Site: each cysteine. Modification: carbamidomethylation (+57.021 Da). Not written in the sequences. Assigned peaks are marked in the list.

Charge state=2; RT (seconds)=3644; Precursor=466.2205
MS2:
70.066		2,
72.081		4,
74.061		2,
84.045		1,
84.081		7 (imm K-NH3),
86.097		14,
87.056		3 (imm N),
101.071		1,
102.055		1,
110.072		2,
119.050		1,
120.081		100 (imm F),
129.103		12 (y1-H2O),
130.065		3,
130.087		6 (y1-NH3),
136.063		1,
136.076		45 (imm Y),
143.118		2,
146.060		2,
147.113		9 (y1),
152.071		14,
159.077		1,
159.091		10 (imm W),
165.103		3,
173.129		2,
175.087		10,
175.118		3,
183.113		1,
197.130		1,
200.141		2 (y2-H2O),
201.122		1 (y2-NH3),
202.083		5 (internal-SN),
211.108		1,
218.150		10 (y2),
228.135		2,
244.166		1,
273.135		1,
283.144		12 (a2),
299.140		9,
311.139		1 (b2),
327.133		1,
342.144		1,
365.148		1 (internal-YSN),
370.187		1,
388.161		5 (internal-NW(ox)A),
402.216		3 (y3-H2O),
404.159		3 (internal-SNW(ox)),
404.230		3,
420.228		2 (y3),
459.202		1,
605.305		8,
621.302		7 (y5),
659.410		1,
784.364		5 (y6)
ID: FYSNW(ox)AK (70%)

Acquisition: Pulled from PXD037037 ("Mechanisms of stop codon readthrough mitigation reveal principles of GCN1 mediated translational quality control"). Organisms in this study: Caenorhabditis elegans and Homo sapiens. Proteolysis was carried out with trypsin. Instrument and fragmentation method: Q Exactive HF, HCD.